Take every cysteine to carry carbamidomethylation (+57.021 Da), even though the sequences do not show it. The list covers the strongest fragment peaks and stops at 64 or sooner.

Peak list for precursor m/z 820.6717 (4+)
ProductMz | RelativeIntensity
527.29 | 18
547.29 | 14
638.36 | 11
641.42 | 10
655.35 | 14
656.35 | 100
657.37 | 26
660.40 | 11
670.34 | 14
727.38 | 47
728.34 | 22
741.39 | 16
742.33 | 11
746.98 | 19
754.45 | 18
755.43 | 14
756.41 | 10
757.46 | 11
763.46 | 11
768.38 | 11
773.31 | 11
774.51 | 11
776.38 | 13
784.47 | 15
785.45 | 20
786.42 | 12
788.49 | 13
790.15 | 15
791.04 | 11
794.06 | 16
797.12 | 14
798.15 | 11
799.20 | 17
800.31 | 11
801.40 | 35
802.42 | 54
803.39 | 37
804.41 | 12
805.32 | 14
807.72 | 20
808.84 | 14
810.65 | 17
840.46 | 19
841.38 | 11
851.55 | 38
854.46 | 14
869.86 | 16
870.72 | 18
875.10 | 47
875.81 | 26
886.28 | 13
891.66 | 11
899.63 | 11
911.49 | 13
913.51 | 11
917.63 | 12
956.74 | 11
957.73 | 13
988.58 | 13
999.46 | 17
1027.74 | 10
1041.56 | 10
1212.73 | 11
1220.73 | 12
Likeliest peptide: VVNTLGAP(+15.99)IDGKGPVDNDGFSAVEAIAPGVIDR
Est. probability: 20%
Runners-up: VVNTLGAPIDGKGP(+15.99)VDNDGFSAVEAIAPGVIDR (10%)
Neutral mass: 3278.658 Da
Fragment ions (top candidate): {"527.29": "b5", "638.36": "b7-NH3 or y6-H2O", "655.35": "b7", "656.35": "y6", "657.37": "y6 isotope", "727.38": "y7", "728.34": "y7 isotope", "768.38": "b8", "840.46": "y8", "841.38": "y8 isotope", "911.49": "y9", "1220.73": "b25^2 or b13-H2O"}

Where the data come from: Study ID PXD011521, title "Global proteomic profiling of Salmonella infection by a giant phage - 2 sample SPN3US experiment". Digestion was done with trypsin. Analysis was carried out on LTQ Orbitrap Velos. Fragment m/z values are accurate only to about 0.5.